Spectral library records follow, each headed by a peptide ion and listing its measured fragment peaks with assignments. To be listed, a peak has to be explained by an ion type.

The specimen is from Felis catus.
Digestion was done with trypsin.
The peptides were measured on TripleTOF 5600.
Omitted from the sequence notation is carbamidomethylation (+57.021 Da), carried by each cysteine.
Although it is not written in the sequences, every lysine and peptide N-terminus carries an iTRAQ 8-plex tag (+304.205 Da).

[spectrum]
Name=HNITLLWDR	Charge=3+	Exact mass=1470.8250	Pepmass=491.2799
m/z | abundance | assignment
---: | ---: | ---:
110.0732 | 100 | imm(H)
159.0934 | 59 | imm(W)
175.1203 | 59 | y1
305.2141 | 33 | intact tag
414.2732 | 20 | a1
442.2689 | 29 | b1
476.2310 | 14 | y3
556.3146 | 41 | b2
589.3163 | 16 | y4
702.3956 | 20 | y5
752.4366 | 11 | b4-H2O
803.4468 | 24 | y6
Match probability: 0.99

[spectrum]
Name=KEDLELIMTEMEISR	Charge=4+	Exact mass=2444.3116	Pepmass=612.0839
m/z | abundance | assignment
---: | ---: | ---:
175.1194 | 36 | y1
245.1288 | 19 | y2-NH3
261.0929 | 26 | internal EM
262.1526 | 22 | y2
305.2136 | 18 | intact tag
375.2367 | 38 | y3
504.2789 | 32 | y4
635.3207 | 89 | y5
668.8992 | 55 | b6++
764.3636 | 34 | y6
865.4245 | 47 | y7
981.5817 | 100 | b3
996.4335 | 23 | y8
1094.6591 | 33 | b4
1449.8724 | 19 | b7
Match probability: 0.99

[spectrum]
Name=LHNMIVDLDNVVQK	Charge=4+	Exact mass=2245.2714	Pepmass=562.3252
m/z | abundance | assignment
---: | ---: | ---:
110.0727 | 26 | imm(H)
201.1251 | 15 | internal DL-CO
229.1206 | 14 | internal DL
305.2119 | 23 | intact tag
418.2964 | 50 | b1
451.3187 | 82 | y1
555.3552 | 21 | b2
579.3760 | 42 | y2
669.4021 | 92 | b3
678.4340 | 28 | y3
772.4460 | 20 | a4
800.4403 | 85 | b4
885.5295 | 24 | a5
913.5222 | 21 | b5
1012.5972 | 26 | b6
1127.6147 | 100 | b7
1355.7380 | 37 | b9
1469.7784 | 18 | b10
Match probability: 0.99

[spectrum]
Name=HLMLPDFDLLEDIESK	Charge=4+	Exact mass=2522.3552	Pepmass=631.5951
m/z | abundance | assignment
---: | ---: | ---:
213.0864 | 16 | internal PD
305.2101 | 11 | intact tag
414.2795 | 8 | a1
442.2704 | 47 | b1
451.3128 | 26 | y1
506.2836 | 14 | b6++
538.3456 | 56 | y2
555.3560 | 26 | b2
649.3724 | 12 | y3-H2O
686.3972 | 57 | b3
693.8685 | 8 | b9++
771.4843 | 13 | a4
799.4805 | 9 | b4
895.4917 | 10 | y5
1273.6508 | 100 | b8
Match probability: 0.99